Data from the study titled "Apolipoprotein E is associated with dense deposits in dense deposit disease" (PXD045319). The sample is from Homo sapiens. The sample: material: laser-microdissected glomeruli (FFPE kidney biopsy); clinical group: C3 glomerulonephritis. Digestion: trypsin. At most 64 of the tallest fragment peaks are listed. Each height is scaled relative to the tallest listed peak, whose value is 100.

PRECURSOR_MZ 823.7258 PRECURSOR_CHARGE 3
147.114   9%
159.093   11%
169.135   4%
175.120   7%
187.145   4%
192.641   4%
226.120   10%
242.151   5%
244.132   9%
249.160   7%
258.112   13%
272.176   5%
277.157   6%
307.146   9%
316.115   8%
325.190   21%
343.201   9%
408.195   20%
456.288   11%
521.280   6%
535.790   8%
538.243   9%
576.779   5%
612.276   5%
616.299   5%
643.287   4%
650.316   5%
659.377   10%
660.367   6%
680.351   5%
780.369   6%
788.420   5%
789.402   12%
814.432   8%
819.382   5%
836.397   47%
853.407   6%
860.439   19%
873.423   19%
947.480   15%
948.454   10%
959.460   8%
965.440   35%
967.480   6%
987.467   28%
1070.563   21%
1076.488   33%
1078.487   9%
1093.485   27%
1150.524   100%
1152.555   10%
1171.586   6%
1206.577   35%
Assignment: [Carbamidomethyl]-VSVLC[Carbamidomethyl]QENYLIQEGEEITC[Carbamidomethyl]K (70%)
Ions assigned:
mz,ion
147.114,y1
226.120,b2-H2O
242.151,int IQ
244.132,b2
249.160,int YL-CO
258.112,int QE
277.157,int YL
307.146,y2
316.115,int EGE
325.190,b3-H2O
343.201,b3
408.195,y3
456.288,b4
521.280,y4
538.243,y9-H2O^2
650.316,y5
836.397,y7
873.423,b7
965.440,y8
987.467,b8
1093.485,y9
1150.524,b9
1206.577,y10